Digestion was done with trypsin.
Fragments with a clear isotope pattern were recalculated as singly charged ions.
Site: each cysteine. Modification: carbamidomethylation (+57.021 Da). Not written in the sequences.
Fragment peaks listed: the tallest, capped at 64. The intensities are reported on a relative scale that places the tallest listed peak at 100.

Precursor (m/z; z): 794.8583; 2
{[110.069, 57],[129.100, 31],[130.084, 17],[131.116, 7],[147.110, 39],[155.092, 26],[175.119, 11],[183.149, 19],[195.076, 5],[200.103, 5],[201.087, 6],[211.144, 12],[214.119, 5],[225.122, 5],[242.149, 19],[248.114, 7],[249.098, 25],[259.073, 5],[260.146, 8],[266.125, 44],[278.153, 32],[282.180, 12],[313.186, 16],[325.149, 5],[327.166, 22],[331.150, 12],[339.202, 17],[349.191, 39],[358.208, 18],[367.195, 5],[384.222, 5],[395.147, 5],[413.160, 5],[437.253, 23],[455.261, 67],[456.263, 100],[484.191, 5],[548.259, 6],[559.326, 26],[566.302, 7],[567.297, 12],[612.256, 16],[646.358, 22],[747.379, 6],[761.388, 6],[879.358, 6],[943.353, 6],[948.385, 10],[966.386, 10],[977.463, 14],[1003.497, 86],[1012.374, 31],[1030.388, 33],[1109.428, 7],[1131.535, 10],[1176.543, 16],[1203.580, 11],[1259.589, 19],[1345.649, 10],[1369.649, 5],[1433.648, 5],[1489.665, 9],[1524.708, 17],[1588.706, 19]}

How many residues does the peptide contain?
The peptide has 14 residues.

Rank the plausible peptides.
HQM(+15.99)AQSEDSPIAMK
Assignment confidence: very high

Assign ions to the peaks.
y1+ at 147.110 | y2+ at 278.153 | y3+ at 349.191 | y5+ at 559.326 | y6+ at 646.358 | y7+ at 761.388 | y9+ at 977.463 | y11+ at 1176.543 | b2+ at 266.125 | b3+ at 413.160 | b4+ at 484.191 | b5+ at 612.256 | b8+ at 943.353 | b9+ at 1030.388 | y1-NH3+ at 130.084 | y12-CH4SO+ at 1259.589 | y13-H2O+ at 1433.648 | b2-H2O+ at 248.114 | b2-NH3+ at 249.098 | b3-H2O+ at 395.147 | b5-CH4SO+ at 548.259 | b8-CH4SO+ at 879.358 | b9-CH4SO+ at 966.386 | b9-H2O+ at 1012.374 | b10-H2O+ at 1109.428 | parent+ at 1588.706 | internal-PIA at 282.180 | imm H at 110.069

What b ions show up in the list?
b2, b3, b4, b5, b8 and b9.

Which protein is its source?
LOW QUALITY PROTEIN: metastasis-associated protein MTA3 (LOC118275262, A0A9R0DQG8, Spodoptera frugiperda), residues 62 to 75 (shared; other genes: 1).